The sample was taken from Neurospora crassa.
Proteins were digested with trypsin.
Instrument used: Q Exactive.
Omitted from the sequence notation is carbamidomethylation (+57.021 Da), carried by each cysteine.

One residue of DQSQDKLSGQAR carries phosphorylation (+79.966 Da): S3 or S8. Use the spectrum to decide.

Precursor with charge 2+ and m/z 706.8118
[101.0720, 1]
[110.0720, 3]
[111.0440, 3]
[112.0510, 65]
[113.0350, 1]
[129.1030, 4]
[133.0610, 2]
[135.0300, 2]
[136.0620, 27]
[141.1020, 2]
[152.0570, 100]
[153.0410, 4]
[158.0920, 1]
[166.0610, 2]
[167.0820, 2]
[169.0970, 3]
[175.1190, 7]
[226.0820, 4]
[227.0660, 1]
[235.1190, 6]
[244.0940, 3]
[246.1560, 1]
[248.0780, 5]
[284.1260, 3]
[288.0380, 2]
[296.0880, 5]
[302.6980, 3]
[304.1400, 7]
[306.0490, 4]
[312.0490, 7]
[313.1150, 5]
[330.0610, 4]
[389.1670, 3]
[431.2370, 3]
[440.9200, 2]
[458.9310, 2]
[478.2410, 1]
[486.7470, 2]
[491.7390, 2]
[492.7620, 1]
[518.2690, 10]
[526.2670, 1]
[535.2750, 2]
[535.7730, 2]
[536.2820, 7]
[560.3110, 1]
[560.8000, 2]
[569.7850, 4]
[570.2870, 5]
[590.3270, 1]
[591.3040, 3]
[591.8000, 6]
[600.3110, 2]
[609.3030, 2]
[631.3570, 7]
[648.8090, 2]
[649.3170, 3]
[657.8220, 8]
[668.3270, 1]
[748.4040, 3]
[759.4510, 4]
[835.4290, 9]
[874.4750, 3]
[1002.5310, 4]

Supporting ion data: y5 at 518.2690, y6 at 631.3570 and y7 at 759.4510. Fit: S3, not S8. The site is S3: DQS[+79.9663]QDKLSGQAR.

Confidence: 0.99
Ion assignments:
y1 175.1190
y2 246.1560
y4 431.2370
y5 518.2690
y6 631.3570
y7 759.4510
y8 874.4750
y9 1002.5310
b2 244.0940
y1-NH3 158.0920
y9-H2O²⁺ 492.7620
y10-H3PO4²⁺ 536.2820
y11-H3PO4²⁺ 600.3110
b2-H2O 226.0820
b2-NH3 227.0660
b3-H3PO4 313.1150
parent-H3PO4²⁺ 657.8220
Imm-Q 101.0720